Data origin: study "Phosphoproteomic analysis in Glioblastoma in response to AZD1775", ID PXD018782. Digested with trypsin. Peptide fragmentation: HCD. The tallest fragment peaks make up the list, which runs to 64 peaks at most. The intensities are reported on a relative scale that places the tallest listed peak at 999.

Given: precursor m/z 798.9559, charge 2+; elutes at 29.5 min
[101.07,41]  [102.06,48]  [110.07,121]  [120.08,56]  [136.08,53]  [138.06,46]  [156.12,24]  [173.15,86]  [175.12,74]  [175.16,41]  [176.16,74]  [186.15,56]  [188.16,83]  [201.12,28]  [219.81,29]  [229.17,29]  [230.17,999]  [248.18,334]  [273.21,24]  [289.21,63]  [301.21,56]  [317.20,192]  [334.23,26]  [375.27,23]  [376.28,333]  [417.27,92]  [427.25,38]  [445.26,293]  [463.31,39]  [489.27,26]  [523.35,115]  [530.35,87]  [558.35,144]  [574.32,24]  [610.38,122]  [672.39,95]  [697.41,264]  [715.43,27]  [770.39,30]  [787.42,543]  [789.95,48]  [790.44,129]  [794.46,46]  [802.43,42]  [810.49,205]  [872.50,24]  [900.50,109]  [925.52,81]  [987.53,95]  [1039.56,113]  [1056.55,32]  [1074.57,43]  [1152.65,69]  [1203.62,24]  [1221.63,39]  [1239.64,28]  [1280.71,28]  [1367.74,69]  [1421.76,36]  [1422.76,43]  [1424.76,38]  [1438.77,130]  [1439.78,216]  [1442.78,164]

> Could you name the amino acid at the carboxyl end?
That is lysine (K).

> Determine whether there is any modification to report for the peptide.
Yes - a TMT 6/10/11-plex tag on the N-terminus and a TMT 6/10/11-plex tag on K10.

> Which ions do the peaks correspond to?
- intact tag, 230.17
- b5, 787.42
- y1, 376.28
- b2, 445.26
- y4, 697.41
- y5, 810.49
- b1, 317.20
- b3, 558.35
- precursor-NH3 2+, 790.44
- y3, 610.38
- y2, 523.35
- y7, 1039.56
- b6, 900.50
- b4, 672.39
- b7, 987.53
- a2, 417.27
- a3, 530.35
- y6, 925.52
- y8, 1152.65
- a1, 289.21
- immonium F, 120.08
- precursor-H2O 2+, 789.95
- b8, 1074.57
- immonium Q, 101.07
- b9, 1221.63
- b2-H2O, 427.25
- b8-H2O, 1056.55
- b5-NH3, 770.39
- y9, 1280.71
- internal IS, 201.12
- b9-H2O, 1203.62
- a6, 872.50

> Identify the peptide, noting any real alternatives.
(tmt)-SQLNDISSFK(tmt), probability 0.99

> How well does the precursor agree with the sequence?
Taking 798.9535 as the calculated m/z, the error equals +3.0 ppm.